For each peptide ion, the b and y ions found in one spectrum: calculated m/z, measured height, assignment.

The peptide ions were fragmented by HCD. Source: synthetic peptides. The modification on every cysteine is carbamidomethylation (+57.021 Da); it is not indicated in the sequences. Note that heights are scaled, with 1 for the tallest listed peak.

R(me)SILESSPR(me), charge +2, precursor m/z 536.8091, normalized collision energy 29
902.4942, 0.810 = y(8)
884.4836, 0.140 = b(8)
815.4622, 0.280 = y(7)
787.4308, 0.980 = b(7)
702.3781, 0.250 = y(6)
700.3988, 0.180 = b(6)
613.3668, 1.000 = b(5)
589.2940, 0.150 = y(5)
484.3242, 0.120 = b(4)
460.2514, 0.990 = y(4)
373.2194, 0.050 = y(3)
371.2401, 0.030 = b(3)
286.1874, 0.200 = y(2)
258.1561, 0.040 = b(2)
189.1346, 0.420 = y(1)

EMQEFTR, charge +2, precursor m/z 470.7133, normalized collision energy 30
811.3767, 0.070 = y(6)
680.3362, 1.000 = y(5)
552.2776, 0.860 = y(4)
423.2350, 0.650 = y(3)
389.1489, 0.050 = b(3)
276.1666, 0.410 = y(2)
261.0904, 0.070 = b(2)
175.1190, 0.370 = y(1)

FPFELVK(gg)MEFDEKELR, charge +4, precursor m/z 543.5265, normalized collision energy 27
1065.5211, 0.020 = y(8)
975.5298, 0.030 = b(7)
963.9851, 0.030 = y(14)++
936.4785, 0.080 = y(7)
890.4509, 0.120 = y(13)++
825.9296, 0.120 = y(12)++
789.4101, 0.040 = y(6)
769.3876, 0.120 = y(11)++
749.3578, 0.080 = b(11)++
733.3920, 0.240 = b(6)
719.8534, 0.570 = y(10)++
691.8443, 0.030 = b(10)++
675.3434, 0.710 = y(15)+++
674.3832, 0.040 = y(5)
642.9925, 0.230 = y(14)+++
634.3235, 0.300 = b(5)
598.7844, 1.000 = y(9)++
550.9555, 0.070 = y(12)+++
545.3406, 0.030 = y(4)
533.2642, 0.280 = y(8)++
521.2394, 0.130 = b(4)
513.2608, 0.140 = y(11)+++
488.2686, 0.100 = b(7)++
480.2380, 0.360 = y(10)+++
468.7429, 0.160 = y(7)++
417.2456, 0.080 = y(3)
395.2087, 0.020 = y(6)++
392.1969, 0.030 = b(3)
337.6952, 0.350 = y(5)++
288.2030, 0.100 = y(2)
273.1739, 0.020 = y(4)++
245.1284, 0.120 = b(2)
175.1190, 0.020 = y(1)

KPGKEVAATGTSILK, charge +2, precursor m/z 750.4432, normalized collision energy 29
1371.7842, 0.180 = y(14)
1353.7737, 0.170 = b(14)
1274.7314, 0.240 = y(13)
1240.6896, 0.250 = b(13)
1127.6055, 0.060 = b(12)
1089.6150, 0.230 = y(11)
960.5724, 0.160 = y(10)
882.5043, 0.040 = b(9)
861.5040, 0.250 = y(9)
790.4669, 0.050 = y(8)
781.4567, 0.040 = b(8)
719.4298, 0.130 = y(7)
710.4196, 0.040 = b(7)
686.3958, 1.000 = y(14)++
677.3904, 0.270 = b(14)++
639.3824, 0.130 = b(6)
637.8694, 0.140 = y(13)++
620.8484, 0.260 = b(13)++
618.3821, 0.040 = y(6)
609.3586, 0.050 = y(12)++
564.3064, 0.320 = b(12)++
540.3140, 0.070 = b(5)
411.2714, 0.200 = b(4)
283.1765, 0.120 = b(3)
260.1969, 0.400 = y(2)
226.1550, 0.310 = b(2)
147.1128, 0.250 = y(1)

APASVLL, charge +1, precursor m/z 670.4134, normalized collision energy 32
599.3763, 0.161 = y(6)
539.3188, 0.597 = b(6)
426.2347, 1.000 = b(5)
327.1663, 0.871 = b(4)
245.1860, 0.371 = y(2)
240.1343, 0.677 = b(3)
169.0972, 0.693 = b(2)
132.1019, 0.097 = y(1)

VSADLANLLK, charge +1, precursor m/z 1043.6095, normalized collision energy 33
784.4199, 1.000 = b(8)
671.4450, 0.560 = y(6)
671.3359, 0.670 = b(7)
558.3610, 0.640 = y(5)
557.2930, 0.480 = b(6)
487.3239, 0.990 = y(4)
486.2558, 0.320 = b(5)
373.2809, 0.460 = y(3)
373.1718, 0.920 = b(4)
260.1969, 0.360 = y(2)
187.1077, 0.240 = b(2)
147.1128, 0.200 = y(1)

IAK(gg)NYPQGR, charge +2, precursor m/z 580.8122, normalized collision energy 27
1047.5330, 0.170 = y(8)
976.4959, 0.250 = y(7)
929.4839, 0.040 = b(7)
734.3580, 0.720 = y(6)
704.3726, 0.280 = b(5)
620.3151, 0.310 = y(5)
541.3093, 0.090 = b(4)
524.2701, 0.660 = y(8)++
488.7516, 0.780 = y(7)++
457.2518, 1.000 = y(4)
427.2664, 0.350 = b(3)
360.1990, 0.070 = y(3)
232.1404, 0.160 = y(2)
185.1284, 0.090 = b(2)
175.1190, 0.030 = y(1)

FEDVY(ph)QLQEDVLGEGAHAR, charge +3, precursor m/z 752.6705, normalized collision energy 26
1347.5140, 0.180 = b(10)
1153.5596, 0.060 = y(11)
1054.9679, 0.050 = y(18)++
1024.5171, 0.160 = y(10)
990.4466, 0.900 = y(17)++
975.3859, 0.150 = b(7)
932.9331, 0.220 = y(16)++
909.4901, 0.050 = y(9)
883.3989, 0.720 = y(15)++
862.3019, 0.170 = b(6)
810.4217, 0.630 = y(8)
761.8840, 0.190 = y(14)++
734.2433, 0.060 = b(5)
697.8548, 0.230 = y(13)++
697.3376, 1.000 = y(7)
641.3127, 0.070 = y(12)++
640.3162, 0.160 = y(6)
577.2834, 0.070 = y(11)++
512.7621, 0.040 = y(10)++
511.2736, 0.300 = y(5)
491.2137, 0.170 = b(4)
455.2487, 0.050 = y(9)++
454.2521, 0.050 = y(4)
405.7145, 0.160 = y(8)++
392.1452, 0.360 = b(3)
383.2150, 0.050 = y(3)
349.1725, 0.170 = y(7)++
277.1183, 0.380 = b(2)
175.1190, 0.140 = y(1)

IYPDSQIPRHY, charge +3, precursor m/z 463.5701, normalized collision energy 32
1112.5483, 0.020 = y(9)
1015.4955, 0.290 = y(8)
900.4686, 0.380 = y(7)
813.4366, 0.110 = y(6)
685.3780, 0.250 = y(5)
638.3094, 0.030 = y(10)++
572.2939, 1.000 = y(4)
556.7778, 0.340 = y(9)++
508.2514, 0.090 = y(8)++
475.2412, 0.120 = y(3)
450.7379, 0.080 = y(7)++
319.1401, 0.080 = y(2)
286.6506, 0.010 = y(4)++
277.1547, 0.080 = b(2)
182.0812, 0.120 = y(1)